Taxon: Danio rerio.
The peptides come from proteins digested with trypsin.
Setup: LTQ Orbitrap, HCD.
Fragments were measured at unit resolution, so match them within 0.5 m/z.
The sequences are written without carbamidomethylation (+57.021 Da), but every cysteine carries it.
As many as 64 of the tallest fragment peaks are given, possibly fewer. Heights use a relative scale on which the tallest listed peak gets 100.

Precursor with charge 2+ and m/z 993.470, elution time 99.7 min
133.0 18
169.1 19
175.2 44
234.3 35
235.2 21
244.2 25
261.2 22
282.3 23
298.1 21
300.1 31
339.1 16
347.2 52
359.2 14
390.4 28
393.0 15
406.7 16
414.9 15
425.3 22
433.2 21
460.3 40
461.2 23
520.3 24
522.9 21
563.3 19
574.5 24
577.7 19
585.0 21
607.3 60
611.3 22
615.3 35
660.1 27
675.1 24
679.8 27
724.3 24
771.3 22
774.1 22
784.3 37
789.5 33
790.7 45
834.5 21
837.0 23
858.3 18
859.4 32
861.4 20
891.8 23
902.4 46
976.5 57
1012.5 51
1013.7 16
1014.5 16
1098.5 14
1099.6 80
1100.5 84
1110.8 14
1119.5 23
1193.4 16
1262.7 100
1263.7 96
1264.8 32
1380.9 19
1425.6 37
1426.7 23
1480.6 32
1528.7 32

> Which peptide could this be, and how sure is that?
ADLCTYYSYNQFLISK (confidence 0.99)

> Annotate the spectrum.
b2-H2O (169.1) | y2 (234.3) | b3 (300.1) | y3 (347.2) | y4 (460.3) | y5 (607.3) | b6 (724.3) | a7 (859.4) | y8 (1012.5) | y8 isotope (1013.7) | y9 (1099.6) | b9-H2O (1119.5) | y10 (1262.7) | y10 isotope (1263.7) | y11 (1425.6) | y11 isotope (1426.7)